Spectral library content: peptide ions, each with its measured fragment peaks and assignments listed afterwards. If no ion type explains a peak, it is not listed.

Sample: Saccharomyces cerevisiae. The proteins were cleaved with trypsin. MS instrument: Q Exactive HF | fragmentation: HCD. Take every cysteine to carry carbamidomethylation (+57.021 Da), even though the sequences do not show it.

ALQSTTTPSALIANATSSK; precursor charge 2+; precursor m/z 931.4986
- 1159.632  100 <y(12)>
- 101.071  43 <immonium Q>
- 678.342  31 <y(7)>
- 313.187  27 <b(3)>
- 157.134  24 <a(2)>
- 185.129  24 <b(2)>
- 1260.681  23 <y(13)>
- 1361.728  20 <y(14)>
- 607.305  19 <y(6)>
- 791.426  15 <y(8)>
- 369.213  14 <internal PSAL>
- 216.098  12 <internal QS>
- 242.150  12 <internal LQ>
- 904.507  11 <y(9)>
- 198.087  10 <internal QS-H2O>
- 422.226  10 <y(4)>
- 493.263  9 <y(5)>
- 483.261  9 <b(5)-H2O>
- 321.177  9 <y(3)>
- 685.350  8 <b(7)-H2O>
- 1549.805  8 <y(16)>
- 1141.620  7 <y(12)-H2O>
- 299.135  7 <internal QST-H2O>
- 1462.772  7 <y(15)>
- 1062.578  6 <y(11)>
- 482.300  6 <internal PSALI>
- 584.306  6 <b(6)-H2O>
- 256.129  6 <internal PSA>
- 975.548  5 <y(10)>
- 580.321  5 <y(12)++>
- 185.092  5 <internal PS>
- 830.432  5 <y(17)-H2O++>
- 553.335  4 <internal PSALIA>
- 234.145  4 <y(2)>
- 357.177  4 <internal TPSA>
- 317.146  3 <internal QST>
- 238.119  3 <internal PSA-H2O>
Reliability: firm

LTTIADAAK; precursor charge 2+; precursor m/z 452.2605
- 187.144  100 <a(2)>
- 475.251  64 <y(5)>
- 215.139  62 <b(2)>
- 129.102  59 <y(1)-H2O>
- 689.383  55 <y(7)>
- 147.113  35 <y(1)>
- 289.187  34 <y(3)>
- 588.335  31 <y(6)>
- 197.129  30 <b(2)-H2O>
- 790.429  26 <y(8)>
- 404.214  21 <y(4)>
- 130.086  21 <y(1)-NH3>
- 218.150  19 <y(2)>
- 298.175  14 <b(3)-H2O>
- 201.123  13 <y(2)-NH3>
- 258.109  12 <internal ADA>
- 200.139  9 <y(2)-H2O>
- 329.146  8 <internal ADAA>
Reliability: firm